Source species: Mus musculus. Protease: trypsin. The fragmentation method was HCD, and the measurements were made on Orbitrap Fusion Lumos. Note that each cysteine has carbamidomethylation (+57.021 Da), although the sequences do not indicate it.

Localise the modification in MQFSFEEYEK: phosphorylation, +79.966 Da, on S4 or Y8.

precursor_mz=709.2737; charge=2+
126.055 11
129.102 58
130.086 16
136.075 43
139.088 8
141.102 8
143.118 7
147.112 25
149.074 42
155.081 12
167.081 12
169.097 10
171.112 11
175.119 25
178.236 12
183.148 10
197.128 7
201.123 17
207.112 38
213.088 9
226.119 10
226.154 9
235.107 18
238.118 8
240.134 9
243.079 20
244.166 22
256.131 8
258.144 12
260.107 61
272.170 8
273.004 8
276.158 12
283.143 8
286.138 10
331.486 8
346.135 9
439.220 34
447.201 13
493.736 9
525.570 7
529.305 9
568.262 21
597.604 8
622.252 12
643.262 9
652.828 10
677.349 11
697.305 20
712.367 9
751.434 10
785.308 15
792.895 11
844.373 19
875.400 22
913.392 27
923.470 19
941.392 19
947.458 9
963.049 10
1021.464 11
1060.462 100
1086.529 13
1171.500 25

A modification at S4 accounts for y3 at 439.220, y4 at 568.262 and y5 at 697.305, whereas one at Y8 does not. S4 bears the modification, and the peptide is MQFS(ph)FEEYEK.

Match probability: 0.99
What each peak is:
m/z 129.102: y1-H2O
m/z 130.086: y1-NH3
m/z 136.075: Y immonium
m/z 147.112: y1
m/z 243.079: b2-NH3
m/z 258.144: y2-H2O
m/z 260.107: b2
m/z 276.158: y2
m/z 439.220: y3
m/z 568.262: y4
m/z 697.305: y5
m/z 844.373: y6
m/z 913.392: y7-H3PO4
m/z 1060.462: y8-H3PO4